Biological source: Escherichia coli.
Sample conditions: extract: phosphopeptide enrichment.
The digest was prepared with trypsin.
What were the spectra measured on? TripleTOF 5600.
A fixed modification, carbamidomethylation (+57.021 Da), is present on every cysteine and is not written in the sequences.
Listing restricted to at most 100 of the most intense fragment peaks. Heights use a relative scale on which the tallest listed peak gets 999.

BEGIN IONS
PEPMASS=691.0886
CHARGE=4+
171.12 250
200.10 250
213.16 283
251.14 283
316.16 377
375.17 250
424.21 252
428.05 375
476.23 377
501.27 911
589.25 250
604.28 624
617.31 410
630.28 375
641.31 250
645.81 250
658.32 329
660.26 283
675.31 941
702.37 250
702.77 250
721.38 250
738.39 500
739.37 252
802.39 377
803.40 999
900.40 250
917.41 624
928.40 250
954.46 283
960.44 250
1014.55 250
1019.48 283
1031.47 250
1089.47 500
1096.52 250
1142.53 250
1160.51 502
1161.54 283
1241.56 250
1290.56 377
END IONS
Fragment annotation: y4 (501.27), y4^2 (251.14), y7 +GPM(ox) (802.39), y8 +D (917.41), y10 +AT (1089.47), y11 +A (1160.51), b3 +NM(ox)I (375.17), b6 +TGA (604.28), b7 +A (675.31), b13 (1290.56), y8-NH3 (900.40), y9-CH4SO (954.46), y11-H2O (1142.53), b8-CH4SO (739.37), int GAA (200.10)
Call: NM(ox)ITGAAQMDGAILVVAATDGPM(ox)PQTR, 85%
Mods: oxidation on M2 and oxidation on M23
Elemental formula: C114H193N33O40S3
Calculated monoisotopic mass: 2760.3245 Da
Precursor mass error: +0.3 ppm
Bond coverage: 9 of 26
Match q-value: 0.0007
Observed mass: 2760.325 Da